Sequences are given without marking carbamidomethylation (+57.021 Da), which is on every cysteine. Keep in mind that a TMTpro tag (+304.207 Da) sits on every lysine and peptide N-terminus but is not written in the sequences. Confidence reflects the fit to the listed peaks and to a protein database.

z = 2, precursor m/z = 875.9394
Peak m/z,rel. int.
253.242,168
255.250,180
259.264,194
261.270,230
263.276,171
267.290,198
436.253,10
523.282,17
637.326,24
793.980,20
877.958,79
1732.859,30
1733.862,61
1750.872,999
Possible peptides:
1) MSNPENCYK (0.90)
Mods: only the fixed ones | Calculated mass: 1749.8675 Da | Mass error: -1.9 ppm | Matched intensity: 44% | Backbone bonds with an ion: 3 of 8 | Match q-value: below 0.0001
Assignments: 436.25: b1, 523.28: b2, 637.33: b3, 1750.87: precursor

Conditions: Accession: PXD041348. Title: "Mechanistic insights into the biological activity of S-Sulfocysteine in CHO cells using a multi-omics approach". The specimen is from Cricetulus griseus. The sample: run type: fraction series; strain: CHO-K1 GS; material: cells; extract: tryptic peptides, high pH reversed-phase fraction; fraction: fraction 3. The digest was prepared with trypsin. Acquired on timsTOF Pro.